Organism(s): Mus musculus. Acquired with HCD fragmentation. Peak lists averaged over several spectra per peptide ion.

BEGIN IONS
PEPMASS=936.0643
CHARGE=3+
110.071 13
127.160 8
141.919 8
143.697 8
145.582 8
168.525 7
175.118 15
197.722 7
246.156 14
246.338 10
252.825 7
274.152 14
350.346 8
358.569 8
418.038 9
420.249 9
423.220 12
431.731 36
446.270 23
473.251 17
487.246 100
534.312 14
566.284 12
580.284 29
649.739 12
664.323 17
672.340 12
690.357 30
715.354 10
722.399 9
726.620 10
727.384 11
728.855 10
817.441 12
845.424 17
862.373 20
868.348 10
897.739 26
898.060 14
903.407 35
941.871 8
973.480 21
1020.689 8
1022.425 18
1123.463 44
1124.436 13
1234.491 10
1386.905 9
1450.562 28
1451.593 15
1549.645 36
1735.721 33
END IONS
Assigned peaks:
mz,ion
175.118,y1+ +R
246.156,y2+ +A
446.270,y4+ +SL
862.373,y8+
1022.425,y9+ +C[Carbamidomethyl]
1123.463,y10+ +T
274.152,b1+ +[iTRAQ4plex]-E
534.312,b3+ +LF
845.424,b6+ +SSH
423.220,b6++
973.480,b7+ +Q
487.246,b7++
580.284,b8++ +W
672.340,y6-H2O+
1234.491,y11-H2O+
1450.562,y13-H3PO4+
1549.645,y14-H3PO4+
1735.721,y15-H3PO4+
868.348,y15-H3PO4++
664.323,b10-H3PO4++
728.855,b11-H3PO4++
817.441,a6+
903.407,p-H3PO4+++
110.071,Imm-H
Top hit: [iTRAQ4plex]-ELFSSHQWVS[Phospho]EETC[Carbamidomethyl]GDEDSLAR (99%)
Calculated mass: 2805.1711 Da | Share of listed intensity explained: 62% | Bonds covered: 11 of 21 | Protein: Tyrosine-protein phosphatase non-receptor type 1 (Ptpn1, P35821) | Protein positions: 326-347 | Taxon: Mus musculus | Residues whose order the peaks leave open: L2-F3, S4-H6, V9-E12, G15-D18, S19-L20